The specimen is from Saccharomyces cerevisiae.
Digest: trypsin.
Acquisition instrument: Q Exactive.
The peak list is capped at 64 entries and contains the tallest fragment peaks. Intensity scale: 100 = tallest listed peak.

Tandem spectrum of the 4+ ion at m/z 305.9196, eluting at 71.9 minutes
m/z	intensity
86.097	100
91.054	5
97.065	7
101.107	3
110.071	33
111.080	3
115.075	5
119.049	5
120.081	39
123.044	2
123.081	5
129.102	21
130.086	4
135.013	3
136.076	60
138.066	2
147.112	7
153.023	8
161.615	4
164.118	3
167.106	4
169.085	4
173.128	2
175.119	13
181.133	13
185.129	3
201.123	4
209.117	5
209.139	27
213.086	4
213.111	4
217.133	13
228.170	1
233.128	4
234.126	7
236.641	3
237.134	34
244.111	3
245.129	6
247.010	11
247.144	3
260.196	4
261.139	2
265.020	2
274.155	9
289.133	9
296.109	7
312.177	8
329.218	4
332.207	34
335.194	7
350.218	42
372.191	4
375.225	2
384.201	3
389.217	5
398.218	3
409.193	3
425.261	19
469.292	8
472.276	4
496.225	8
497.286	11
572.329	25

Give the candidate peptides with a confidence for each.
KYPYPFIHR [99%]

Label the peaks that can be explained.
175.119 (y(1)), 312.177 (y(2)), 425.261 (y(3)), 572.329 (y(4)), 335.194 (y(5)^2), 233.128 (y(7)^4), 389.217 (b(3)), 274.155 (b(2)-18), 372.191 (b(3)-17), 101.107 (a(1)), 217.133 (internal PF-28), 245.129 (internal PF), 398.218 (internal FIH), 86.097 (imm. L/I), 110.071 (imm. H), 120.081 (imm. F), 136.076 (imm. Y)